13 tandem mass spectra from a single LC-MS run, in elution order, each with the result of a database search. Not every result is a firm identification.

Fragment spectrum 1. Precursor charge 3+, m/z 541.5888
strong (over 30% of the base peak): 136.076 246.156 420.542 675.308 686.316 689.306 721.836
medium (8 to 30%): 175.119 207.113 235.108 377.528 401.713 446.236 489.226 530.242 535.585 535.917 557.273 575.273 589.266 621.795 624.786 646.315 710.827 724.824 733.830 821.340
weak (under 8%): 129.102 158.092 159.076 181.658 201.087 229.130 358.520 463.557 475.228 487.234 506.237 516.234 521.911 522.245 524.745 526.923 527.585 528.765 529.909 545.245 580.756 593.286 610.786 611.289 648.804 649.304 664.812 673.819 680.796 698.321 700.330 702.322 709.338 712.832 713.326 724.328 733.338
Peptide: YAEERD(+57.02)RAEAEAR - 0.35 / YAEE(+57.02)RDRAEAEAR - 0.20 / YAE(+57.02)ERDRAEAEAR - 0.20
Precursor neutral mass: 1621.745 Da
Fragment matches, taking the likeliest candidate:
ion	m/z
y1	175.119
y2	246.156
y4	446.236
y5	575.273
y6	646.315
y7^2+	401.713
y10^3+	420.542
y11^3+	463.557
y12^3+	487.234
b2	235.108
b6	821.340
b7^2+	489.226
b8^2+	524.745
b9^2+	589.266
b10^2+	624.786
b11^2+	689.306
b12^2+	724.824
y1-17	158.092
y2-17	229.130
y5-18	557.273
y10-17^2+	621.795
y11-17^2+	686.316
y12-17^2+	721.836
b8-17^2+	516.234
b9-17^2+	580.756
b11-17^2+	680.796
a2	207.113
precursor-18^3+	535.585
precursor-17^3+	535.917
internal AE	201.087
imm(Y)	136.076

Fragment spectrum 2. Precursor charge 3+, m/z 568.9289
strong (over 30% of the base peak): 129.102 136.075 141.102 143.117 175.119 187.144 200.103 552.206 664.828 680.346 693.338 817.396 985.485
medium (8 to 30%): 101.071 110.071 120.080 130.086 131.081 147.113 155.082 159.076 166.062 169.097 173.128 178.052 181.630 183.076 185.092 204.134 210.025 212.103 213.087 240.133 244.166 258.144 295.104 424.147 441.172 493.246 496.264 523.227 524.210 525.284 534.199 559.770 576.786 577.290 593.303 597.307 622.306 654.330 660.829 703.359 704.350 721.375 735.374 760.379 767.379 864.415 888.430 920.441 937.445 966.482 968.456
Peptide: (+27.99)-HEEQPAPAYEVHNR - 0.90
Calculated mass: 1703.7652 Da
Error: -0.2 ppm
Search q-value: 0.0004
Protein: Tight junction protein 1 (Tjp1, P39447)
Precursor neutral mass: 1703.765 Da
Residues whose order the peaks leave open: P5-A6, V11-N13
Fragment matches:
ion	m/z
y1	175.119
y4	525.284
y5	654.330
y6	817.396
y7	888.430
y8	985.485
y8^2+	493.246
y10^2+	577.290
b1	166.062
b2	295.104
b3	424.147
b4	552.206
y8-17	968.456
b4-18	534.199
a4	524.210
internal APA	240.133
imm(Q)	101.071
imm(H)	110.071
imm(Y)	136.075

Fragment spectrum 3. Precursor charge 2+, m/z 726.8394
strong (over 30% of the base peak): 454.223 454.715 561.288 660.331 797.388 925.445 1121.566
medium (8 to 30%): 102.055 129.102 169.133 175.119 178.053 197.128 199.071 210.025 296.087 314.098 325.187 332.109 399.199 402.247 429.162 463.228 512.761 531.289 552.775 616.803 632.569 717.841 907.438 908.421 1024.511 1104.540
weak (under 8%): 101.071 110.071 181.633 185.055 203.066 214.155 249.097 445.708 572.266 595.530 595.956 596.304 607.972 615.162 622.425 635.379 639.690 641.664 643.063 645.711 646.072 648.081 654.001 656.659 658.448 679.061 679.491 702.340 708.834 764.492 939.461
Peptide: (+27.99)-SSEPVQHEENIR - 0.80
Precursor neutral mass: 1451.664 Da
Fragment matches:
ion	m/z
y1	175.119
y3	402.247
y4	531.289
y5	660.331
y6	797.388
y6^2+	399.199
y7	925.445
y7^2+	463.228
y8	1024.511
y8^2+	512.761
y9	1121.566
y9^2+	561.288
b2	203.066
b3	332.109
b4	429.162
y7-18	907.438
y7-17	908.421
y7-18^2+	454.223
y7-17^2+	454.715
y9-17	1104.540
y9-17^2+	552.775
y10-18^2+	616.803
b2-18	185.055
b3-18	314.098
precursor-18^2+	717.841
internal PV-28	169.133
internal PV	197.128
internal PVQ	325.187
imm(Q)	101.071
imm(E)	102.055
imm(H)	110.071

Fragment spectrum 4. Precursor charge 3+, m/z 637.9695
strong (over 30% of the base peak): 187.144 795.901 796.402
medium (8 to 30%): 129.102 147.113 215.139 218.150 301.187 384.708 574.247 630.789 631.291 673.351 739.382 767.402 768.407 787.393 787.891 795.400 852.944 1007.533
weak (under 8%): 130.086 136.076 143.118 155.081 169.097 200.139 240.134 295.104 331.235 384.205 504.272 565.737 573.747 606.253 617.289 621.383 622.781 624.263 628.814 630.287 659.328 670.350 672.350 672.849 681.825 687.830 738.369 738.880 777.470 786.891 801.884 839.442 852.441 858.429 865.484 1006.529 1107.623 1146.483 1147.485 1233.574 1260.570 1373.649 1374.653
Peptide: (+27.99)-HEVTEISNTDVETQPGK - 0.40
Precursor neutral mass: 1910.887 Da
Fragment matches:
ion	m/z
y1	147.113
y3	301.187
b2	295.104
b5	624.263
y1-18	129.102
y1-17	130.086
b5-18	606.253

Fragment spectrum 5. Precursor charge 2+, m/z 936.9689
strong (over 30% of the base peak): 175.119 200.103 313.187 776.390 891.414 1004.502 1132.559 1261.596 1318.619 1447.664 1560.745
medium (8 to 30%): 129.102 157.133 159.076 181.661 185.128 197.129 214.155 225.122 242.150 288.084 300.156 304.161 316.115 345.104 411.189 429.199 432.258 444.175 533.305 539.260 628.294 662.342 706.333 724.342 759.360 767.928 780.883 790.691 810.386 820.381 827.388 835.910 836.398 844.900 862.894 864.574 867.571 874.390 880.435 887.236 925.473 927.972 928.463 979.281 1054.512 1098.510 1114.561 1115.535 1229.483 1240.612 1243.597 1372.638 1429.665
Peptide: IAQLE(+57.02)EQLDNETKER - 0.55 / IAQLEE(+57.02)QLDNETKER - 0.20
Precursor neutral mass: 1871.923 Da
Fragment matches, taking the likeliest candidate:
ion	m/z
y1	175.119
y2	304.161
y3	432.258
y4	533.305
y5	662.342
y6	776.390
y7	891.414
y8	1004.502
y9	1132.559
y10	1261.596
y11	1447.664
y11^2+	724.342
y12	1560.745
y12^2+	780.883
y13^2+	844.900
y14^2+	880.435
b2	185.128
b3	313.187
y6-17	759.360
y7-17	874.390
y9-18	1114.561
y9-17	1115.535
y10-18	1243.597
y11-18	1429.665
y13-18^2+	835.910
y13-17^2+	836.398
a2	157.133
precursor-18^2+	927.972
precursor-17^2+	928.463
internal AQ	200.103
internal QL-28	214.155
internal QL	242.150
internal LE(+57.02)	300.156
internal E(+57.02)E	316.115
internal LE(+57.02)E-18	411.189
internal LE(+57.02)E	429.199
internal E(+57.02)EQ	444.175

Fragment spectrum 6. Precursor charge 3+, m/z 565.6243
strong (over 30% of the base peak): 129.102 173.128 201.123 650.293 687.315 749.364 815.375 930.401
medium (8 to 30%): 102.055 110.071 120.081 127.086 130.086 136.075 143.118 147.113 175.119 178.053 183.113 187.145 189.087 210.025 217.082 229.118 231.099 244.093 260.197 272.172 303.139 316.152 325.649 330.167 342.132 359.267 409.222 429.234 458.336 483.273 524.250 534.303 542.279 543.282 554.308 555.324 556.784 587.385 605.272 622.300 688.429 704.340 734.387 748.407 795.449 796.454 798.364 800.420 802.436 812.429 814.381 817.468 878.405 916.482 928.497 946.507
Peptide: (+57.02)-SGRYEVEETEVVIK - 0.45 / SGRYE(+57.02)VEETEVVIK - 0.25
Precursor neutral mass: 1693.851 Da
Fragment matches, taking the likeliest candidate:
ion	m/z
y1	147.113
y2	260.197
y3	359.267
y4	458.336
y5	587.385
y6	688.429
y7	817.468
y8	946.507
b5	650.293
b5^2+	325.649
b6	749.364
b7	878.405
y1-18	129.102
y1-17	130.086
y8-18	928.497
a5	622.300
internal TEV	330.167
internal TEVV	429.234
imm(E)	102.055
imm(Y)	136.075

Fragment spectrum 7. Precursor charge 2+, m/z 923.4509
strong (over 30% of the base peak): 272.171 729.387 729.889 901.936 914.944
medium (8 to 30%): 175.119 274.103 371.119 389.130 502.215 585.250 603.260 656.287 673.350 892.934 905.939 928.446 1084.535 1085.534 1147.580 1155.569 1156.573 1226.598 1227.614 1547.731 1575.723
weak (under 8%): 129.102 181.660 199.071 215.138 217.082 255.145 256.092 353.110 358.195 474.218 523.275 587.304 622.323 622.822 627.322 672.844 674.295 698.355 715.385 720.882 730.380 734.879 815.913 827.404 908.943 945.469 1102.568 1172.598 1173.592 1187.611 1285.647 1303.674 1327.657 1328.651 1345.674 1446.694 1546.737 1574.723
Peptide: (+27.99)-STGDITAAGVTEASREPR - 0.85
Calculated mass: 1844.8864 Da
Error: +0.4 ppm
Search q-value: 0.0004
Protein: Tight junction protein 2 (Tjp2, Q9Z0U1)
Precursor neutral mass: 1844.887 Da
Residues whose order the peaks leave open: S1-T2, A8-V10, T11-E12, A13-E16
Fragment matches:
ion	m/z
y1	175.119
y2	272.171
y6	715.385
y8	945.469
y11	1172.598
y12^2+	622.323
y13^2+	672.844
y14^2+	729.387
b2	217.082
b3	274.103
b4	389.130
b5	502.215
b6	603.260
b7	674.295
b16	1574.723
y2-17	255.145
y5-17	627.322
y6-17	698.355
y7-17	827.404
y8-17	928.446
y10-17	1084.535
y11-17	1155.569
y12-17	1226.598
y13-17	1327.657
b2-18	199.071
b3-18	256.092
b4-18	371.119
b6-18	585.250
b7-18	656.287
a5	474.218
a16	1546.737
precursor-17^2+	914.944
internal IT	215.138
y13-17 M+1	1328.651

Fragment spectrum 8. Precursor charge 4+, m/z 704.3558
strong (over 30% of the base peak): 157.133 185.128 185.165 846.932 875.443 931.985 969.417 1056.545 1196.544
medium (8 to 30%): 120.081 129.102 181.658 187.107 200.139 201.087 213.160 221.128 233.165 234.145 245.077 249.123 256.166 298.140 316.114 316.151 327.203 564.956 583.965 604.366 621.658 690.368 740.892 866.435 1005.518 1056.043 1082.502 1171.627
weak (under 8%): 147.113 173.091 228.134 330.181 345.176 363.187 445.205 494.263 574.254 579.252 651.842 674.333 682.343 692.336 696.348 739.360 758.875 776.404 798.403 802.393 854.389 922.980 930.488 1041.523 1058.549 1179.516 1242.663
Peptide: LAAEDVTFIGPDTH(+57.02)AIQAMGDKIESK - 0.10 / LAAED(+57.02)VTFIGPDTHAIQAMGDKIESK - 0.10 / LAAE(+57.02)DVTFIGPDTHAIQAMGDKIESK - 0.05 / LAAEDVTFIGPD(+57.02)THAIQAMGDKIESK - 0.05
Precursor neutral mass: 2813.394 Da
Fragment matches, taking the likeliest candidate:
ion	m/z
y1	147.113
y2	234.145
y3	363.187
y5	604.366
b2	185.128
b3	256.166
y1-18	129.102
y3-18	345.176
y3-18^2+	173.091
b7-18	682.343
a2	157.133
imm(F)	120.081

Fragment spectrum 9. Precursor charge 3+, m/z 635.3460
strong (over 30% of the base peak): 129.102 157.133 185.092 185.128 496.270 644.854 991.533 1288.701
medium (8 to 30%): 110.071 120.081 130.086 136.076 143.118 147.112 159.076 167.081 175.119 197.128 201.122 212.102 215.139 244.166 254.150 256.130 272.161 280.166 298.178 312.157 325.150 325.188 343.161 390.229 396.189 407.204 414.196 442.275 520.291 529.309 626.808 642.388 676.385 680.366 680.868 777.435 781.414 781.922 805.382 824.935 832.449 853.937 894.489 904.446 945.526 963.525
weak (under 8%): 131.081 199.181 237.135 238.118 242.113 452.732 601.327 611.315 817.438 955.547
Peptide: IASATTAPSIPS(+27.99)HLSPGLR - 0.90
Calculated mass: 1903.0163 Da
Error: -0.1 ppm
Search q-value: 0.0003
Protein: Mitogen-activated protein kinase kinase kinase 1 (Map3k1, P53349)
Precursor neutral mass: 1903.016 Da
Residues whose order the peaks leave open: I1-A2, P8-I10, P16-L18
Fragment matches:
ion	m/z
y1	175.119
y4	442.275
y5	529.309
y6	642.388
y7^2+	390.229
y8	894.489
y9	991.533
y9^2+	496.270
y12	1288.701
y12^2+	644.854
y13^2+	680.366
y15^2+	781.414
b2	185.128
b3	272.161
b3-18	254.150
b4-18	325.188
a2	157.133
a3	244.166
internal AS-28	131.081
internal AS	159.076
internal PS-18	167.081
internal PS	185.092
internal SI	201.122
internal APS-18	238.118
internal SPG	242.113
internal APS	256.130
internal PSI-18	280.166
internal PSI	298.178
imm(H)	110.071
y13^2+ M+1	680.868
y15^2+ M+1	781.922

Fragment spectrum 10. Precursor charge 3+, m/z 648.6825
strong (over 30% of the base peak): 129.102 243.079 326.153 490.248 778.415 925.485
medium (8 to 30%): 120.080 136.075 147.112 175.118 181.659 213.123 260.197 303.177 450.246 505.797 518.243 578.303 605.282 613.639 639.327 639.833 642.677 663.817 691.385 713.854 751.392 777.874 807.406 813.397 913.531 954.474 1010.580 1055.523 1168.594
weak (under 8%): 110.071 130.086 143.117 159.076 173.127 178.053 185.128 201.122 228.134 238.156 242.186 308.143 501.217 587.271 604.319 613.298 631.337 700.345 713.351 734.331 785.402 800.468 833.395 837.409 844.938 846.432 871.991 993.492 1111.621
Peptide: (+27.99)-VKGEYEVTPPKLEGELK - 0.85
Calculated mass: 1943.0252 Da
Error: +0.3 ppm
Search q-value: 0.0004
Protein: AHNAK nucleoprotein (Ahnak, E9Q616)
Precursor neutral mass: 1943.026 Da
Residues whose order the peaks leave open: V1-K2, G3-Y5, P10-G14
Fragment matches:
ion	m/z
y1	147.112
y2	260.197
y8	913.531
y9	1010.580
y9^2+	505.797
y10	1111.621
y15^2+	844.938
b5	605.282
b6	734.331
b7	833.395
b14^2+	778.415
y1-18	129.102
y1-17	130.086
y2-18	242.186
b2-18	238.156
b5-18	587.271
precursor-18^3+	642.677
imm(Y)	136.075

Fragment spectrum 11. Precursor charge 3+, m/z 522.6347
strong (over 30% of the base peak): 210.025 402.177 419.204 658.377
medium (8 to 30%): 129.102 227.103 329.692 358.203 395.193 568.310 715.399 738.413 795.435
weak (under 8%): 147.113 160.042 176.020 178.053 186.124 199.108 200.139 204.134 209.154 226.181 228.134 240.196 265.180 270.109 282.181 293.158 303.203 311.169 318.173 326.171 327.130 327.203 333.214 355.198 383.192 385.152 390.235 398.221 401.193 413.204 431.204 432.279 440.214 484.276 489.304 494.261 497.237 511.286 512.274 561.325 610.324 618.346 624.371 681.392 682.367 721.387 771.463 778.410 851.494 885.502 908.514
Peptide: (+57.02)-LKGPDINLPEVSVK - 0.40 / LKGPD(+57.02)INLPEVSVK - 0.25 / LK(+57.02)GPDINLPEVSVK - 0.10
Precursor neutral mass: 1564.882 Da
Fragment matches, taking the likeliest candidate:
ion	m/z
y1	147.113
y3	333.214
y4	432.279
y5	561.325
y6	658.377
y6^2+	329.692
y7	771.463
y8	885.502
b5	568.310
b6	681.392
b7	795.435
b7^2+	398.221
b8	908.514
y1-18	129.102
b2-17	282.181
b7-17	778.410
internal GPD	270.109
internal PDI	326.171
internal GPDI	383.192
internal PEVS	413.204
internal PDIN	440.214
internal PEVSV	512.274

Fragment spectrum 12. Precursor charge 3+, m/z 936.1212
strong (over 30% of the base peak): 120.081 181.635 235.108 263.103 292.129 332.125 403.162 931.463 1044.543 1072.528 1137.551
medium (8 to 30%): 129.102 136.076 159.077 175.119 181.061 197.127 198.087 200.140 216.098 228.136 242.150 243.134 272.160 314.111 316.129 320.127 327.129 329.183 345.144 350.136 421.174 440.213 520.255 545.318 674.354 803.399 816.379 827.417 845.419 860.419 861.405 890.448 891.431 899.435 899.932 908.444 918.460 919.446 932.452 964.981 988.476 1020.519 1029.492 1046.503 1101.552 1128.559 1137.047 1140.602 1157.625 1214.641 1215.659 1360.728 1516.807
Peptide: DFSALESQLQD(+57.02)TQELLQEENRQK - 0.35 / DFSALESQLQDTQE(+57.02)LLQEENRQK - 0.35
Precursor neutral mass: 2805.342 Da
Fragment matches, taking the likeliest candidate:
ion	m/z
y4	545.318
y5	674.354
y6	803.399
y7	931.463
y8	1044.543
y9	1157.625
y14^2+	908.444
y15^2+	964.981
y17^2+	1072.528
y18^2+	1137.047
b2	263.103
b3	350.136
b4	421.174
y1-18	129.102
y9-17	1140.602
y14-18^2+	899.435
y14-17^2+	899.932
y16-17^2+	1020.519
y18-17^2+	1128.559
b3-18	332.125
b4-18	403.162
a2	235.108
internal SA	159.077
internal SQ-18	198.087
internal SQ	216.098
internal QL	242.150
internal LE	243.134
internal SAL	272.160
internal SQL	329.183
imm(F)	120.081
y18^2+ M+1	1137.551

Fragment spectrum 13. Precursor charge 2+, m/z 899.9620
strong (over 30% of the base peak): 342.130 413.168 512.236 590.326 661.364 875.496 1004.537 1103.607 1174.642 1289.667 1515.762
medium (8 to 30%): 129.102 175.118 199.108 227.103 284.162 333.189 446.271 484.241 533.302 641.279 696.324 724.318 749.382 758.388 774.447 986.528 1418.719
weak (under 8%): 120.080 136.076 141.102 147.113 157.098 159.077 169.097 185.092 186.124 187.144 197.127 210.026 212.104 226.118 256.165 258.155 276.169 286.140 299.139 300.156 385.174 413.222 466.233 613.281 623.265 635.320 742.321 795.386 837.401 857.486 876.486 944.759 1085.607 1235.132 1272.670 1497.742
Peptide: (+27.99)-GVVPEDAVETLAGSLGTR - 0.85
Calculated mass: 1797.9109 Da
Error: -0.8 ppm
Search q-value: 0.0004
Protein: Calpastatin (Cast, P51125)
Precursor neutral mass: 1797.909 Da
Residues whose order the peaks leave open: G1-V2
Fragment matches:
ion	m/z
y1	175.118
y2	276.169
y3	333.189
y4	446.271
y5	533.302
y6	590.326
y7	661.364
y8	774.447
y9	875.496
y10	1004.537
y11	1103.607
y12	1174.642
y13	1289.667
y14	1418.719
y15	1515.762
y15^2+	758.388
b2	185.092
b3	284.162
b7	696.324
b8	795.386
y2-18	258.155
y9-18	857.486
y10-18	986.528
y11-18	1085.607
y15-18	1497.742
y15-18^2+	749.382
a2	157.098
a3	256.165
internal GT	159.077
internal VP	197.127
internal PE-28	199.108
internal PE	227.103
internal DAV	286.140
internal AVE	300.156
internal PED	342.130
internal PEDA	413.168
internal PEDAV	512.236
internal PEDAVE	641.279

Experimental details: Biological source: Mus musculus. Sample conditions: material: keratinocytes; genotype: Cre-inducible TurboID-MAP3K1 transgenic. Cleaved with trypsin. Fragmentation was carried out by HCD, with Orbitrap Eclipse as the instrument.